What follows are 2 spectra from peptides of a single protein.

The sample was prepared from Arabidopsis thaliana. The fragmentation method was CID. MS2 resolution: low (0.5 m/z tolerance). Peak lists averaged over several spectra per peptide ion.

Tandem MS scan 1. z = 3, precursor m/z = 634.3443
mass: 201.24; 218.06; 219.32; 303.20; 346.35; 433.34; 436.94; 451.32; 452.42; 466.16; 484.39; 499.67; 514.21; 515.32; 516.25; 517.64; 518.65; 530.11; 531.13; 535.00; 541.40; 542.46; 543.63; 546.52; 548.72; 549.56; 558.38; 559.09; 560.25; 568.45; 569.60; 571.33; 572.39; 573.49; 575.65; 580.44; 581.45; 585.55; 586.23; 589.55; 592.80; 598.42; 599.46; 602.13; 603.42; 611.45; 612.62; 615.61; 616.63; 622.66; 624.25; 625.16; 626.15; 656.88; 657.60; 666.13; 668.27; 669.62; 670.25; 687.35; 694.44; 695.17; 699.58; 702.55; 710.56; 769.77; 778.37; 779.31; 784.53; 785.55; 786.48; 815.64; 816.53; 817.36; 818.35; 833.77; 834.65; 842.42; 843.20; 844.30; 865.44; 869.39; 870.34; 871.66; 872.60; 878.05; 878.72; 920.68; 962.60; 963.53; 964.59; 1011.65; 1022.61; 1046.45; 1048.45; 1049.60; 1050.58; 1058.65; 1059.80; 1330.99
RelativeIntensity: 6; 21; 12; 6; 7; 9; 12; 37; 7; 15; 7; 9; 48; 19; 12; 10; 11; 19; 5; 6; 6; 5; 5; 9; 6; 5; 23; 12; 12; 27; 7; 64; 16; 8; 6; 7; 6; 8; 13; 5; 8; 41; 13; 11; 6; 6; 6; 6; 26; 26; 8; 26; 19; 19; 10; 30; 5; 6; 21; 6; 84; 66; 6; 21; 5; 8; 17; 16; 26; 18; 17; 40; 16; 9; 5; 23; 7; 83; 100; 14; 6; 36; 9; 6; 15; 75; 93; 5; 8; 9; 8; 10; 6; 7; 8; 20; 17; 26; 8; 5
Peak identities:
| m/z | ion |
|---|---|
| 218.06 | y2+ |
| 346.35 | y3+ |
| 433.34 | b1+ |
| 514.21 | y5+ |
| 515.32 | y5+ iso1 |
| 546.52 | b2+ |
| 558.38 | b8++ |
| 571.33 | y6+ |
| 572.39 | y6+ iso1 |
| 602.13 | b9++ |
| 603.42 | b3+ |
| 656.88 | b10-H2O++ |
| 666.13 | b10++ |
| 694.44 | b11++ |
| 702.55 | b4+ |
| 778.37 | b13++ |
| 815.64 | b5+ |
| 816.53 | b5+ iso1 |
| 842.42 | b14++ |
| 872.60 | b6+ |
| 878.05 | b15++ |
| 1058.65 | b7+ |
| 1059.80 | b7+ iso1 |
Hits:
1. (+304.21)-QIGVIGWGSQGPAQAQ (prob. 99%)

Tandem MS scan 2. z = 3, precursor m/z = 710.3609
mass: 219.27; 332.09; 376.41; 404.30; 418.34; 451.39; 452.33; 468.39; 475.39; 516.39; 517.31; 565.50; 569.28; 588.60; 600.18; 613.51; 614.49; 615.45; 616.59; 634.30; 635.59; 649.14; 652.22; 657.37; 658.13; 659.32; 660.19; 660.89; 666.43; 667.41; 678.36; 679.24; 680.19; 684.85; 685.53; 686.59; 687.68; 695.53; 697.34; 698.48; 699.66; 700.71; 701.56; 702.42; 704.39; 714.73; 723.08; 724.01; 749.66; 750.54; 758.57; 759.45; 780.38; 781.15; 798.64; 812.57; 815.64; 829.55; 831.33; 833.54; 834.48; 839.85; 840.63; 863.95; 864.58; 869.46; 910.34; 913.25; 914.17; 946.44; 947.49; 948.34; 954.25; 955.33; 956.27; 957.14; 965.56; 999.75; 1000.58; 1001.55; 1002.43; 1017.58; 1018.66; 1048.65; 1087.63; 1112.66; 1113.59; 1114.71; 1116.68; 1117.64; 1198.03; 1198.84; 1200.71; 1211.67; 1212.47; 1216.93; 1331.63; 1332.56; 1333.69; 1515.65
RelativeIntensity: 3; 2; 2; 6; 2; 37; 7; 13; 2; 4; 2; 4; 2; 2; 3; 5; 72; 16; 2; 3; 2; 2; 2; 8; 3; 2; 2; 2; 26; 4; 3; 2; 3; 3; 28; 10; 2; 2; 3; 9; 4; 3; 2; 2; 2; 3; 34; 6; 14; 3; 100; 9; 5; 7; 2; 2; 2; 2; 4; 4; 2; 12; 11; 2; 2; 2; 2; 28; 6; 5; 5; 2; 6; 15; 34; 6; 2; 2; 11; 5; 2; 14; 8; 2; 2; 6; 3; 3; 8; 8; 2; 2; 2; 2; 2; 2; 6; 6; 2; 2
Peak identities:
| m/z | ion |
|---|---|
| 451.39 | y1+ |
| 452.33 | y1+ iso1 |
| 468.39 | b1+ |
| 565.50 | y7++ |
| 614.49 | y2+ |
| 615.45 | y2+ iso1 |
| 657.37 | b9-H2O++ |
| 666.43 | b9++ |
| 685.53 | y3+ |
| 686.59 | y3+ iso1 |
| 698.48 | b3+ |
| 699.66 | b3+ iso1 |
| 723.08 | b10++ |
| 749.66 | b11-H2O++ |
| 758.57 | b11++ |
| 781.15 | y11++ |
| 798.64 | y4+ |
| 839.85 | b12++ |
| 1000.58 | b6+ |
| 1001.55 | b6+ iso1 |
| 1087.63 | b7+ |
| 1112.66 | y7-NH3+ |
| 1113.59 | y7-NH3+ iso1 |
| 1331.63 | b9+ |
| 1332.56 | b9+ iso1 |
Hits:
1. (+304.21)-YTENGMSEDLAYK(+304.21) (prob. 99%)

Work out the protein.
Ketol-acid reductoisomerase, chloroplastic (At3g58610, Q05758).

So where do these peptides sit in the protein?
QIGVIGWGSQGPAQAQ (121-136), YTENGMSEDLAYK (332-344).

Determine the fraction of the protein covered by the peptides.
The protein has 591 residues and they cover 29 of them (5%).